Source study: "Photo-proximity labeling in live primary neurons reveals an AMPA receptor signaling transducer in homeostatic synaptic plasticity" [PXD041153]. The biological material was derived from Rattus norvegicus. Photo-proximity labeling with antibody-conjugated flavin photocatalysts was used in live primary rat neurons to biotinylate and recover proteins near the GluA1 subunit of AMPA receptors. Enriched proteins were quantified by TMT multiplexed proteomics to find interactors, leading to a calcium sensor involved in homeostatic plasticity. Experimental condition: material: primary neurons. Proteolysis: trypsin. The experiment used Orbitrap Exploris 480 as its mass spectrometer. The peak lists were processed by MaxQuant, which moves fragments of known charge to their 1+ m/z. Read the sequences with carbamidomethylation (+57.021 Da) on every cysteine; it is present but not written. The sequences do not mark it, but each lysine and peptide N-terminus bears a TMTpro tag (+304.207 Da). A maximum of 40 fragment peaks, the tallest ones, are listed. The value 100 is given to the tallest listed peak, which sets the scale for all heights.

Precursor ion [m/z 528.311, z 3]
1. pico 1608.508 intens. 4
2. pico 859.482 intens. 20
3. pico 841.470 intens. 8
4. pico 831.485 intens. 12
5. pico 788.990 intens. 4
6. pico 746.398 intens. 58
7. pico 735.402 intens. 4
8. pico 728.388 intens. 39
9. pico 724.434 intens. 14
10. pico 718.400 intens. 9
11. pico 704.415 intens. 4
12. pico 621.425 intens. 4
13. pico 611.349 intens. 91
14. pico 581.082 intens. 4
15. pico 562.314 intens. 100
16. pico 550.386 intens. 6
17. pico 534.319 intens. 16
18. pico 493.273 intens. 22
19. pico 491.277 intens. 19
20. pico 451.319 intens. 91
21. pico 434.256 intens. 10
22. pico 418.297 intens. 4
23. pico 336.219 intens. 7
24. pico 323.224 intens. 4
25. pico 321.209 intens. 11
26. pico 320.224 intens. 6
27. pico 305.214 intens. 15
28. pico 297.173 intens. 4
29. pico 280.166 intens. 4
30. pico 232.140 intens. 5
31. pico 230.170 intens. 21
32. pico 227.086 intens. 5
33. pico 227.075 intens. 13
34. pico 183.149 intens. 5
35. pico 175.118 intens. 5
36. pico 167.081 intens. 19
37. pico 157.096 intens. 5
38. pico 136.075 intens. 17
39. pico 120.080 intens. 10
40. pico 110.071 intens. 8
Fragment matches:
562.314	b3
611.349	y2
451.319	y1
746.398	b5
728.388	b5-H2O
859.482	b6
491.277	b2
534.319	a3
305.214	tag ion
724.434	y3
831.485	a6
434.256	b1
718.400	a5
841.470	b6-H2O
Candidate peptides:
#1 EGAPSLLCK (prob. 0.99)
Formula: C57[13C]14H121N13[15N]4O20S
Explained intensity: 71%
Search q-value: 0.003
Source protein: Neurochondrin (Ncdn, O35095)
Protein positions: 484-492
Neutral mass: 1581.911 Da
Order not shown by the fragments: P4-S5